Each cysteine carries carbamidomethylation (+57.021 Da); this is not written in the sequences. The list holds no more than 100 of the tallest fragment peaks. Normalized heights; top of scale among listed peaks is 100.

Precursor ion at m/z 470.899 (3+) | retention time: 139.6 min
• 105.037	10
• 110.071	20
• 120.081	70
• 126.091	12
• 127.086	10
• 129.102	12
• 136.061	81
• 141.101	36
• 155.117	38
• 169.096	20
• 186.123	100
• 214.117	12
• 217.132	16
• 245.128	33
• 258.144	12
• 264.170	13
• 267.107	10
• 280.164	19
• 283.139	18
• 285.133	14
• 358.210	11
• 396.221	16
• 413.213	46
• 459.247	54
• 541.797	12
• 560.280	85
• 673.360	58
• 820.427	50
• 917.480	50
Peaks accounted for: 413.213 -> y3 +HEK; 560.280 -> y4 +F; 673.360 -> y5 +I; 820.427 -> y6 +F; 917.480 -> y7 +P; 459.247 -> y7^2+; 214.117 -> b2 +NV; 129.102 -> y1-18; 258.144 -> y2-18; 283.139 -> b3-98; 396.221 -> b4-98; 186.123 -> a2; 217.132 -> internal PF-28; 245.128 -> internal PF; 267.107 -> internal HE; 285.133 -> internal FH; 358.210 -> internal LPF; 110.071 -> imm. H; 120.081 -> imm. F
Putative peptide: NVS[+79.9663]LPFIFHEK
Match confidence: almost certain, 99%
Lower-ranked matches: n/a
Mods: phosphorylation on S3
Molecular formula: C64H96N15O19P
Backbone bonds with an ion: 6 of 10

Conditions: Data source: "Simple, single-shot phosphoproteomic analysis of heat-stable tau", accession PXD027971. Species in the dataset: Macaca mulatta and Rattus norvegicus. Proteins were cut into peptides with trypsin. The instrument was Q Exactive.